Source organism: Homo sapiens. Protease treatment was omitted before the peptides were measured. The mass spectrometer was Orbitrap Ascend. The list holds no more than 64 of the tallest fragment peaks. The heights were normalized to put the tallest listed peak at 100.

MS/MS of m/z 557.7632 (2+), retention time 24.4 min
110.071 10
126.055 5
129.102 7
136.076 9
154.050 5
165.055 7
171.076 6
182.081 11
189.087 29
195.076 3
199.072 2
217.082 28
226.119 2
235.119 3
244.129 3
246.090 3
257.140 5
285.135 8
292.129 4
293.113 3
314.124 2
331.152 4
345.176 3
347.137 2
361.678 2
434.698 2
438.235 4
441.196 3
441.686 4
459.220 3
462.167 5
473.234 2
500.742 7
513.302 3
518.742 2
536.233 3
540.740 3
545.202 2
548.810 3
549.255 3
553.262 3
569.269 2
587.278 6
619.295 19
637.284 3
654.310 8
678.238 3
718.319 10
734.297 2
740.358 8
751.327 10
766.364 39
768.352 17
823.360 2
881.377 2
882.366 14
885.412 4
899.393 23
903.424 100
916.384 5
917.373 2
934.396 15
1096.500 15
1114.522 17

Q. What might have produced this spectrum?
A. NPHFGSHRY
Confidence: firm

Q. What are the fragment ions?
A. imm(H) = 110.071; imm(Y) = 136.076; y1 = 182.081; b2-17 = 195.076; internal FGS = 292.129; b3-18 = 331.152; y8^2 = 500.742; p-17^2 = 549.255; y5 = 619.295; y6 = 766.364; y7-18 = 885.412; y7 = 903.424; p = 1114.522
Another precursor seems to contribute: SEMNTDKQY (2+), giving b2 = 217.082; y3 = 438.235; b4 = 462.167; y4 = 553.262; y5 = 654.310; b6 = 678.238; y6 = 768.352; y7 = 899.393; b8 = 934.396